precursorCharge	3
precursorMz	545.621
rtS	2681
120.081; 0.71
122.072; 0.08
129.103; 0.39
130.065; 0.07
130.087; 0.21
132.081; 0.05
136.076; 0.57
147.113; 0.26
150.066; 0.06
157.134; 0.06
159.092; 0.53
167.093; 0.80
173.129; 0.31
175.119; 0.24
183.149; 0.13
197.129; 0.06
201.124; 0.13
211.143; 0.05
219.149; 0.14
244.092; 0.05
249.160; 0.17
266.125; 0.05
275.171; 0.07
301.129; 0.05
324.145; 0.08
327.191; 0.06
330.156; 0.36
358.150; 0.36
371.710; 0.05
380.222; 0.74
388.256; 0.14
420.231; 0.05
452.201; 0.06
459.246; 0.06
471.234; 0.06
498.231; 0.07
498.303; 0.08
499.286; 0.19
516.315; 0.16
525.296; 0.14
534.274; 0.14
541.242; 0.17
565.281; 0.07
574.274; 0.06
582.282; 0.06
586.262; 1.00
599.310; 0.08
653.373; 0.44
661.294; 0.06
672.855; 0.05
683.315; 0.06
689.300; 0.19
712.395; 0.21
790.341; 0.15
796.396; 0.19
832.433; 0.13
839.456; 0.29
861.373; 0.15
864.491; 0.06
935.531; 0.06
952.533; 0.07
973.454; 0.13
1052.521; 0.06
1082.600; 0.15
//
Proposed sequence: [Carbamidomethyl]-HYLDPLWHQLGAK, about even / H[Carbamidomethyl]YLDPLWHQLGAK, less likely
Measured neutral mass: 1633.841 Da
Assigned peaks for the leading candidate: y1-H2O (129.103), y1-NH3 (130.087), immonium Y (136.076), y1 (147.113), immonium W (159.092), a1 (167.093), int(PL-CO) (183.149), y2-NH3 (201.124), int(PL) (211.143), int(HQ) (266.125), y3 (275.171), int(WH) (324.145), y6++ (327.191), a2 (330.156), b2 (358.150), y4 (388.256), y7++ (420.231), int(WHQ) (452.201), b3 (471.234), y5-NH3 (499.286), y5 (516.315), y9++ (525.296), b4 (586.262), y6 (653.373), b5 (683.315), b6 (796.396), y7 (839.456), y8 (952.533)

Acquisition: Taxon: Homo sapiens. Sample details: strain: HEK293T; material: cells; treatment: paclitaxel (mitotic arrest); time: mitosis; medium: DMEM with 10% fetal bovine serum; extract: anti-FLAG immunoprecipitation, in-gel digest. Cleavage enzyme: trypsin. Mass spectrometer: Q Exactive HF. Fragmentation method: HCD.